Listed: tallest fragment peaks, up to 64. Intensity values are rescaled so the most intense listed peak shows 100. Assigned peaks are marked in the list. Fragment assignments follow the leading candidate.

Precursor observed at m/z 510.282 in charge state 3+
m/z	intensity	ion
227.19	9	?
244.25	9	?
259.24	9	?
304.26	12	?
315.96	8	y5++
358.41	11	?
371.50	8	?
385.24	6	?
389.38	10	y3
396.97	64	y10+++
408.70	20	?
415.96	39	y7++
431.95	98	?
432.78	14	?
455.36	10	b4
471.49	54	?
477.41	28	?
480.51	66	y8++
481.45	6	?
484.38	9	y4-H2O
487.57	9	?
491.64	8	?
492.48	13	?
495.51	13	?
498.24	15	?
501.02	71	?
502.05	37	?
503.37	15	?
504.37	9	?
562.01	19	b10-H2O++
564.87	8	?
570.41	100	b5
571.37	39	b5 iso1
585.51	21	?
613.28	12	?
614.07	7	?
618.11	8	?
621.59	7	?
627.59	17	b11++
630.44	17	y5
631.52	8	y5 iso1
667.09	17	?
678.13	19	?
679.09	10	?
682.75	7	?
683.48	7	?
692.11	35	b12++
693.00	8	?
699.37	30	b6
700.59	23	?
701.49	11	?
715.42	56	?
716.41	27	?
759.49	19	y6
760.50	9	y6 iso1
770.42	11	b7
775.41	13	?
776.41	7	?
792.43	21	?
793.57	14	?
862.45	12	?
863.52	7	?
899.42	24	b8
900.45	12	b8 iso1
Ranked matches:
1. RQGLDEAEKILEK 0.99
Modified residues: none
Monoisotopic mass: 1527.8257 Da
Backbone bonds with an ion: 9 of 12
Organism: Magallana gigas
Order not shown by the fragments: R1-G3, K9-I10

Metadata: Origin (species): Magallana gigas. Conditions of this sample: material: gill mitochondria; extract: phosphoprotein-enriched mitochondrial proteins. Proteolytic enzyme: trypsin. Low-resolution MS/MS; allow 0.5 m/z on fragment masses.